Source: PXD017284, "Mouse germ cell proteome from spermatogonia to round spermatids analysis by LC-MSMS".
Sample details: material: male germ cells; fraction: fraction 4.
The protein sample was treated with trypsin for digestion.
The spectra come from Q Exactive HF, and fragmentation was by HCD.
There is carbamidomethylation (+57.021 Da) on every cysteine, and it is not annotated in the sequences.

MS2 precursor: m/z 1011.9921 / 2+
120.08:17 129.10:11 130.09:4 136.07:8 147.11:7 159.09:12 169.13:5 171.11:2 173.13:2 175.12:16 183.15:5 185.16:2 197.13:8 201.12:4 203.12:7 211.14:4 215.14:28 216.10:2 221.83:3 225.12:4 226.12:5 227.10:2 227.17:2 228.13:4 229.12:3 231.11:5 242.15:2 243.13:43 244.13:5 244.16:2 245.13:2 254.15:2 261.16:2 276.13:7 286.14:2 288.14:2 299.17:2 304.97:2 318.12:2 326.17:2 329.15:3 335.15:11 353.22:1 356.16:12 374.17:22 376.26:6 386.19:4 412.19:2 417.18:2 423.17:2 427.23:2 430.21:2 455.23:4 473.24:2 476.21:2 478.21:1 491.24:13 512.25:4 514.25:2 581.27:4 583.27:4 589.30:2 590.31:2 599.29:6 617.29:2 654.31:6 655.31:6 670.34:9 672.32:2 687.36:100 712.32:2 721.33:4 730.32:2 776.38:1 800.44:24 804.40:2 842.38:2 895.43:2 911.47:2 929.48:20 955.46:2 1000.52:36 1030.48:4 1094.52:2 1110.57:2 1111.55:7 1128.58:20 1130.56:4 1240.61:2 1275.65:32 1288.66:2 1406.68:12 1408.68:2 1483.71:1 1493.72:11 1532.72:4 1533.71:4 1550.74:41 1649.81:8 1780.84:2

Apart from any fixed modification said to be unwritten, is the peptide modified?
No, none.

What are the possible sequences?
EIMVGSMFQAEIPVGVCR
Certainty: 99%

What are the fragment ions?
120.08 (imm. F); 169.13 (internal PV-CO); 175.12 (y1); 183.15 (internal IP-CO); 197.13 (internal PV); 203.12 (internal MV-CO); 211.14 (internal IP); 215.14 (a2); 225.12 (b2-H2O); 231.11 (internal MV); 243.13 (b2); 245.13 (internal IM); 254.15 (internal PVG); 276.13 (internal FQ); 288.14 (internal MVG); 318.12 (y2-NH3); 335.15 (y2); 353.22 (internal PVGV); 356.16 (b3-H2O); 374.17 (b3); 423.17 (internal GSMF); 455.23 (b4-H2O); 473.24 (b4); 476.21 (internal FQAE); 478.21 (internal MFQA); 491.24 (y4); 512.25 (b5-H2O); 590.31 (y5); 599.29 (b6-H2O); 670.34 (y6-NH3); 687.36 (y6); 730.32 (b7-H2O); 800.44 (y7); 911.47 (y8-H2O); 929.48 (y8); 1000.52 (y9); 1110.57 (y10-H2O); 1111.55 (y10-NH3); 1128.58 (y10); 1275.65 (y11); 1406.68 (y12); 1493.72 (y13); 1533.71 (y14-NH3); 1550.74 (y14); 1649.81 (y15); 1780.84 (y16)